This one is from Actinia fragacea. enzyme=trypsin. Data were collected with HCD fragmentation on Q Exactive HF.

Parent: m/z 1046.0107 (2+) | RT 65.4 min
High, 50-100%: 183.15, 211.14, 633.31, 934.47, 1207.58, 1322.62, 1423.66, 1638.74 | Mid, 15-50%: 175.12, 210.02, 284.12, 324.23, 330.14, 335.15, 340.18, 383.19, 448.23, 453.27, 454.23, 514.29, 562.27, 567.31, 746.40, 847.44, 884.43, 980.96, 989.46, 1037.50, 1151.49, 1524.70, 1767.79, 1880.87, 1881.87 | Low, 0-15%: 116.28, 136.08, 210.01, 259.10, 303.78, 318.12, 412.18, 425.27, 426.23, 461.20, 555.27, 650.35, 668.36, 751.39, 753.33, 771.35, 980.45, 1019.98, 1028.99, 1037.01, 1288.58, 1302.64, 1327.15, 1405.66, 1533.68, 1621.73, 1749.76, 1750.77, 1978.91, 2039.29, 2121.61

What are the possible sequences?
1) LPIENTTDC[Carbamidomethyl]LSTLANLC[Carbamidomethyl]R, firm

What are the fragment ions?
175.12  y1
183.15  a2
211.14  b2
318.12  y2-NH3
324.23  b3
335.15  y2
340.18  internal PIE
425.27  a4
448.23  y3
453.27  b4
454.23  internal PIEN
555.27  internal PIENT
562.27  y4
567.31  b5
633.31  y5
650.35  b6-H2O
668.36  b6
746.40  y6
751.39  b7-H2O
847.44  y7
884.43  b8
934.47  y8
980.96  y17-NH3 2+
989.46  y17 2+
1037.01  prec-H2O 2+
1037.50  prec-NH3 2+
1207.58  y10
1322.62  y11
1405.66  y12-H2O
1423.66  y12
1524.70  y13
1621.73  y14-NH3
1638.74  y14
1750.77  y15-NH3
1767.79  y15
1880.87  y16
1881.87  y16 isotope

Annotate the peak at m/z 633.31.
Peak m/z 633.31 -> y5: the last 5 residues (ANLCR), charge 1+.